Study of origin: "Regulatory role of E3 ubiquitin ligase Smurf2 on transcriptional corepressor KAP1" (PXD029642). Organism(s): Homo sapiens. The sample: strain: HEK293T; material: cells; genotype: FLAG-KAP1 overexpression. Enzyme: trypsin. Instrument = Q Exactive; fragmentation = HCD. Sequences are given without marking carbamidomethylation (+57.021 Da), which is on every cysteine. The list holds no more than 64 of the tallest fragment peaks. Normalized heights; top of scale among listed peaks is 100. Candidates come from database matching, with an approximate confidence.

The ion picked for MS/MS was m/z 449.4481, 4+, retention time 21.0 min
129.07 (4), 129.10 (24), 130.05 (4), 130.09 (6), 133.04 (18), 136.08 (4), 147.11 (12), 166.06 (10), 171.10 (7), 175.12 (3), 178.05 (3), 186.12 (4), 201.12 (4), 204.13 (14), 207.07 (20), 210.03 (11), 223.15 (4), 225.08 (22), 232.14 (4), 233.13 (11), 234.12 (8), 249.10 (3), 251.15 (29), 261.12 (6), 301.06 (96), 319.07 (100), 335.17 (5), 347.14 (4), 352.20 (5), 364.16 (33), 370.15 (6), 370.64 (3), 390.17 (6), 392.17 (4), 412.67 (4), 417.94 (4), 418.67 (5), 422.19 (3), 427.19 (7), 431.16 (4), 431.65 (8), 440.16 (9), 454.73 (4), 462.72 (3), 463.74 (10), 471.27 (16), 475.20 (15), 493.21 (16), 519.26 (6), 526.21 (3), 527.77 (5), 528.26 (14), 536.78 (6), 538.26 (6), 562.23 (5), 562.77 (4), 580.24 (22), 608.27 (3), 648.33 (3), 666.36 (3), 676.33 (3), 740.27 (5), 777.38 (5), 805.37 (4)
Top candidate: IHTGEKPYECSECGK (confidence 90%)
Molecular formula: C74H115N21O27S2
Calculated monoisotopic mass: 1793.7713 Da
Error: -4.4 ppm
Explained intensity: 39%
Bond coverage: 11 of 14
Residues the ladder does not order: I1-H2, G4-E5, P7-Y8
Fragment annotation:
y1	147.11
y2	204.13
y3	364.16
y4	493.21
y5	580.24
y6	740.27
b2	251.15
b3	352.20
b5	538.26
b6	666.36
b8^2	463.74
b9^2	528.26
b10^2	608.27
y1-H2O	129.10
y1-NH3	130.09
y2-H2O	186.12
y3-NH3	347.14
y4-H2O	475.20
y5-H2O	562.23
b8-H2O^2	454.73
b9-H2O^2	519.26
a2	223.15
internal PYE	390.17
imm C(cam)	133.04
imm Y	136.08